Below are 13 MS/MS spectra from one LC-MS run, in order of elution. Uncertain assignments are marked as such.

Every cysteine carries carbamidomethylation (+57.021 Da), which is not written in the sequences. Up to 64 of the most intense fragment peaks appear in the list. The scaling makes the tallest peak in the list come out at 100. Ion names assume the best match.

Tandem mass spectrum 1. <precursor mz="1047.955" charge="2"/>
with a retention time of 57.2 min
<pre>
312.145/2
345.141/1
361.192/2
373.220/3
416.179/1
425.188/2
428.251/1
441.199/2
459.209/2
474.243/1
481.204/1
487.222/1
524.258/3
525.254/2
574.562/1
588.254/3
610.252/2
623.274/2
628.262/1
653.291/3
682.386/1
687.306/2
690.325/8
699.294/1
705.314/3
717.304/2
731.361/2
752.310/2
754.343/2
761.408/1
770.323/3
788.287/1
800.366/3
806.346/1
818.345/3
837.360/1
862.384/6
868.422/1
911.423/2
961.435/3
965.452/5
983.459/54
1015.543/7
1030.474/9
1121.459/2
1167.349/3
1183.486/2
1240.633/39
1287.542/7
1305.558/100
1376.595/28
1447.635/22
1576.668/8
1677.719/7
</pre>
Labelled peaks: no assignments
Putative IDs: unknown
Measured neutral mass: 2093.895 Da

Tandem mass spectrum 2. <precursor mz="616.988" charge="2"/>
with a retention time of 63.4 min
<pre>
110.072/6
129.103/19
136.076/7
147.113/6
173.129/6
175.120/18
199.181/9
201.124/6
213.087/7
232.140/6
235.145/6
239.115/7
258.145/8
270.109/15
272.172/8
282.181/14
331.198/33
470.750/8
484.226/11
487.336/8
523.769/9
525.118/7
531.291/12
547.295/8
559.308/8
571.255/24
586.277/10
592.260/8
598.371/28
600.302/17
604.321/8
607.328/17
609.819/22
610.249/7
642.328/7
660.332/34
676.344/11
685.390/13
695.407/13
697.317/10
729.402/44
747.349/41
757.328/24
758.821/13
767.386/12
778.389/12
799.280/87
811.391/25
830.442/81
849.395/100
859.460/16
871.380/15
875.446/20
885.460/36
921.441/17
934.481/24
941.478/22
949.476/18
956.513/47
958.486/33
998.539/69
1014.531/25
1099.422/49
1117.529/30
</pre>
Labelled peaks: no assignments
Putative IDs: unassigned
Measured neutral mass: 1231.961 Da

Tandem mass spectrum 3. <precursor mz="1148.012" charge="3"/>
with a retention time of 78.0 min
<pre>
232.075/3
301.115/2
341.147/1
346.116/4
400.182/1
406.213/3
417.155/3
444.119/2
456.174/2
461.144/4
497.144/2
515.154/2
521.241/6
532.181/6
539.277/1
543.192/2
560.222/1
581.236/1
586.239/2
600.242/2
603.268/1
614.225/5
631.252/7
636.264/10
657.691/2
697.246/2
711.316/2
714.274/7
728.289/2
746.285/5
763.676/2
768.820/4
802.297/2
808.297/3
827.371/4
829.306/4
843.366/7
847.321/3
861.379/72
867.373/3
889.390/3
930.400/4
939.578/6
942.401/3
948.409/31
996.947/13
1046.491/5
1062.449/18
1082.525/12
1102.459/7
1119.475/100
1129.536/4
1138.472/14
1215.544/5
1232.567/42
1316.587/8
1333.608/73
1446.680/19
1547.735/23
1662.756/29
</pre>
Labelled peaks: no assignments
Putative IDs: none found
Measured neutral mass: 3441.014 Da

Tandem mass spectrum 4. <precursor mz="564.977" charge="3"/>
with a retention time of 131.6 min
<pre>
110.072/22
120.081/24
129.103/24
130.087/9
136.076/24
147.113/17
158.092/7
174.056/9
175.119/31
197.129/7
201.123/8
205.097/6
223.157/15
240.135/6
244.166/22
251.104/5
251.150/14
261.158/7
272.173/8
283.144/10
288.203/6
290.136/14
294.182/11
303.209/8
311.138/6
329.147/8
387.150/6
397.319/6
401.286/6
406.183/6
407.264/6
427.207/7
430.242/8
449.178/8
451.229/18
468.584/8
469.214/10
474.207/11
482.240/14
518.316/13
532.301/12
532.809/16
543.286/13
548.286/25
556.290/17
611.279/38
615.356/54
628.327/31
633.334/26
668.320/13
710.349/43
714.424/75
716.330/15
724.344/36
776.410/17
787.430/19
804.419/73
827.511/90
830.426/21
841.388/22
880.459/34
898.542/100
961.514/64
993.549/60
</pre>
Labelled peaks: no assignments
Putative IDs: not identified
Measured neutral mass: 1691.909 Da

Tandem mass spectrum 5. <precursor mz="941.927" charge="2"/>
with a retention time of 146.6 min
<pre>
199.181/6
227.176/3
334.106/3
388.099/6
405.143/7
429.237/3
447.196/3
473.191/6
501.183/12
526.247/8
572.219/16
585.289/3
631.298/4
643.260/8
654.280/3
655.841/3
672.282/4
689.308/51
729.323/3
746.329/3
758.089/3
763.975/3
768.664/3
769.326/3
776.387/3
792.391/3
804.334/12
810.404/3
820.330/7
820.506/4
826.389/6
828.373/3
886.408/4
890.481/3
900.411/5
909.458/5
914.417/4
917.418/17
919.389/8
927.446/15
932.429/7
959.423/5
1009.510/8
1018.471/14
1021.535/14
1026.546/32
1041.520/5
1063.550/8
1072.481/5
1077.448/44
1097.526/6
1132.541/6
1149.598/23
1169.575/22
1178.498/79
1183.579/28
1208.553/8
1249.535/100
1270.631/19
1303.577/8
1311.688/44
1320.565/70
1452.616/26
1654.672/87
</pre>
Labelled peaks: no assignments
Putative IDs: no confident match
Measured neutral mass: 1881.839 Da
Several fragments fit a peptide of similar m/z: IISDMAATCLDYGMYR, 2+, precursor 940.43. Ions: b2 227.176, b4 429.237, y4 526.247, y5 689.308, y6 804.334, y7 917.418, y8 1077.448, y9 1178.498, y10 1249.535, y11 1320.565

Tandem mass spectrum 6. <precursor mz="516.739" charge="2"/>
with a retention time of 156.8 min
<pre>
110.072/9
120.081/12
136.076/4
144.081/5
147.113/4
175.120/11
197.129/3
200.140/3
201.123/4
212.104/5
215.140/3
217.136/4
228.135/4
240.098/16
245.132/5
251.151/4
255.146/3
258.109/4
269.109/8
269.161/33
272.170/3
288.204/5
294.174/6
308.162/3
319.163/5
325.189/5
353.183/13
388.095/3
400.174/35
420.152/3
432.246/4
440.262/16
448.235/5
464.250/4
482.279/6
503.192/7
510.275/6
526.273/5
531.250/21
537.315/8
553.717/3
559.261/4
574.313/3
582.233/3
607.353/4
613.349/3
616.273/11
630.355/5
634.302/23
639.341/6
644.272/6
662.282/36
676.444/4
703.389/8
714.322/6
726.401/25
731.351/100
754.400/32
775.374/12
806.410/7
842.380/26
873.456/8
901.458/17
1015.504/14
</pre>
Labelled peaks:
269.161,y2 +HL
531.250,y4 +MM
662.282,y5 +M
775.374,y6 +L
258.109,b2 +EQ
251.151,y2-H2O
240.098,b2-H2O
353.183,b3-H2O
110.072,Imm-H
Putative IDs:
1. EQLMMMHL	0.80
Measured neutral mass: 1031.463 Da

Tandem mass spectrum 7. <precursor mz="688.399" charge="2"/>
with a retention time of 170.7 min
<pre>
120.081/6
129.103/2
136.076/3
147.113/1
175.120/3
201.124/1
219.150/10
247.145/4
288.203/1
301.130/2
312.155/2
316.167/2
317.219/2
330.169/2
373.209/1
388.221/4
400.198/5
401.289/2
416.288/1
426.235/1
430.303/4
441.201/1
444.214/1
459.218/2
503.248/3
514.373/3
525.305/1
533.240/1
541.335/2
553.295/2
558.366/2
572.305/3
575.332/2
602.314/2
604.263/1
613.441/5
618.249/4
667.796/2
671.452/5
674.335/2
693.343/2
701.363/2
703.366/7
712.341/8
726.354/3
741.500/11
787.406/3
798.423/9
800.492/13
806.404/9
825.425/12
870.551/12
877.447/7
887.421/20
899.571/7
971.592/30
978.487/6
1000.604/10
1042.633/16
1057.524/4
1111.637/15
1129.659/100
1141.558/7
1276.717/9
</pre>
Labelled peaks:
175.120,y1 +R
288.203,y2 +L
401.289,y3 +L
514.373,y4 +L
613.441,y5 +V
741.500,y6 +Q
870.551,y7 +E
971.592,y8 +T
1042.633,y9 +A
1129.659,y10 +S
247.145,b2 +VF
316.167,b3-H2O
219.150,a2
120.081,Imm-F
Putative IDs:
1. VFSATEQVLLLR	0.90
Formula: C63H106N16O18; Measured neutral mass: 1374.783 Da
Probable second peptide in the scan: FVETVELQIGLK, 2+, precursor 688.40. Ions: y1 147.113, y3 317.219, y4 430.303, y5 558.366, y7 800.492, y9 1000.604

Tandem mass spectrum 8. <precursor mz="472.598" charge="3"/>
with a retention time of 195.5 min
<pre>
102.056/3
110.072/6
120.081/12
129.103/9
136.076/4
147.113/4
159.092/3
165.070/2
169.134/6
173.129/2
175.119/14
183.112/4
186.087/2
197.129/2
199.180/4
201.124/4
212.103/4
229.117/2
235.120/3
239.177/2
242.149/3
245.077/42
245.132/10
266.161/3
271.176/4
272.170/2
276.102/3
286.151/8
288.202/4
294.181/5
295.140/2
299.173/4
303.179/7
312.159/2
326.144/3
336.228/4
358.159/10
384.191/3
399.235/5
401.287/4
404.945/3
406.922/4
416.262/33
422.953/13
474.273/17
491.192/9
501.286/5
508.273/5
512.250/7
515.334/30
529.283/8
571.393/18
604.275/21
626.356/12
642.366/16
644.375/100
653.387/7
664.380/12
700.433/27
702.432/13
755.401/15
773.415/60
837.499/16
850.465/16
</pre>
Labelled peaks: no assignments
Putative IDs: no confident match
Measured neutral mass: 1414.772 Da

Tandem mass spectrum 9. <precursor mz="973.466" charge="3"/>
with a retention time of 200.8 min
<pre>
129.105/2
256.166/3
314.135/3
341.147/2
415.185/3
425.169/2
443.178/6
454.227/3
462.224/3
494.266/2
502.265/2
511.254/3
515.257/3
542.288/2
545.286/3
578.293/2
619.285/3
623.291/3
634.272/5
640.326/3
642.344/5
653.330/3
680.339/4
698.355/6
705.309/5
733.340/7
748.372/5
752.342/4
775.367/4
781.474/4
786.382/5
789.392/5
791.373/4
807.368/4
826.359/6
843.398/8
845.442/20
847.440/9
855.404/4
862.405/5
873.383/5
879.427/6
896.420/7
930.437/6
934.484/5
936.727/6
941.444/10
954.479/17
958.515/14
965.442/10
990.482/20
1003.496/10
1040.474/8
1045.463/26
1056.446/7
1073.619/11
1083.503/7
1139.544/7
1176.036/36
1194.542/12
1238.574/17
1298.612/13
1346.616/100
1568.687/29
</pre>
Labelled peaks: no assignments
Putative IDs: unassigned
Measured neutral mass: 2917.376 Da

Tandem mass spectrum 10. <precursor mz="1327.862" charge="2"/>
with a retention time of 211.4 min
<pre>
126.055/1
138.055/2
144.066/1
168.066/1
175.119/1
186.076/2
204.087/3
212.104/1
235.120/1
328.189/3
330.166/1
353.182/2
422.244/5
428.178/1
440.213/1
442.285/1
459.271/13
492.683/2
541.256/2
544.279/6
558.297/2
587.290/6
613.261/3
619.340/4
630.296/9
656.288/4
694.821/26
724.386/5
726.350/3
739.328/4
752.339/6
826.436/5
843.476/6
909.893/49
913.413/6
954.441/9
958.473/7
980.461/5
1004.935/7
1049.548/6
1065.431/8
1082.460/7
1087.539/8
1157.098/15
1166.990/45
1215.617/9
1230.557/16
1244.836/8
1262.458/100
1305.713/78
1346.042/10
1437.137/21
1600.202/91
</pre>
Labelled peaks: no assignments
Putative IDs: unidentified
Measured neutral mass: 2653.709 Da

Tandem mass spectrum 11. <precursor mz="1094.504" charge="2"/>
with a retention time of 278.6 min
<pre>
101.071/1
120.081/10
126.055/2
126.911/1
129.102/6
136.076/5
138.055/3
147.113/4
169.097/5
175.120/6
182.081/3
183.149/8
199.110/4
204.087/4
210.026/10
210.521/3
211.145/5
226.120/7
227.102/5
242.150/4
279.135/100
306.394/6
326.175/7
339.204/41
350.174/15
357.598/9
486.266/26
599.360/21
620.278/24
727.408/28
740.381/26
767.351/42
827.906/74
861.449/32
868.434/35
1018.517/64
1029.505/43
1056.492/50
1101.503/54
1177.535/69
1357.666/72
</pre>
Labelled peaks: no assignments
Putative IDs: unidentified
Measured neutral mass: 2186.993 Da

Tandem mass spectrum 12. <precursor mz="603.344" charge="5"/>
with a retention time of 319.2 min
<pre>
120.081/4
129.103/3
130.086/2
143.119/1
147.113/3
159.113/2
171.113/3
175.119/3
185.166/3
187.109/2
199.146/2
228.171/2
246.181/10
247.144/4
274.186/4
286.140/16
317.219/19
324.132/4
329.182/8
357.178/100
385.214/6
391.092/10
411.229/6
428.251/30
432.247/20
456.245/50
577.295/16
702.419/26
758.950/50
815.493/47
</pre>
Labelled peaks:
175.119,y1 +R
274.186,y2 +V
702.419,y12(2+)
758.950,y13(2+) +L
815.493,y14(2+) +L
228.171,b2 +VK
385.214,y3-H2O
329.182,internal-QIS
357.178,internal-ENL
428.251,internal-QISV
456.245,internal-VENL
Putative IDs:
1. VKDGAEQISVENLLLVLRPDGHILEVR	0.60
Measured neutral mass: 3011.684 Da

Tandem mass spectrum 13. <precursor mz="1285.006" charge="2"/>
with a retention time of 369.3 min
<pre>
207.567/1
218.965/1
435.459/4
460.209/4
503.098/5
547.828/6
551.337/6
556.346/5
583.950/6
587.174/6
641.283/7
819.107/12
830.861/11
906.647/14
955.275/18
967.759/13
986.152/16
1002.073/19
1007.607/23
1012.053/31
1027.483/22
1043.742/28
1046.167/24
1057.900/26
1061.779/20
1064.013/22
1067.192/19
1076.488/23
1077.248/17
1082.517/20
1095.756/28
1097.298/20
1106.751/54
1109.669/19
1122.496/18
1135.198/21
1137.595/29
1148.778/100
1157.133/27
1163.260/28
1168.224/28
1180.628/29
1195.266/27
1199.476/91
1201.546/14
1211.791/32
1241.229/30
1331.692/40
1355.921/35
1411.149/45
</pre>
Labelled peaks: no assignments
Putative IDs: none found
Measured neutral mass: 2567.997 Da

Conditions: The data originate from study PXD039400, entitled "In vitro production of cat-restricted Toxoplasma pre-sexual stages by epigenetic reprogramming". Species listed for the study: Homo sapiens and Toxoplasma gondii RH. Conditions of this sample: strain: RH AP2XII-1 mAID / AP2XI-2 mAID; material: infected human foreskin fibroblast cells; genotype: AP2XII-1 and AP2XI-2 conditional double knockdown (auxin-inducible degron); treatment: indole-3-acetic acid (AP2 depletion); time: 48 h; medium: DMEM with 10% fetal bovine serum. Protease used: trypsin. MS used: Q Exactive HF.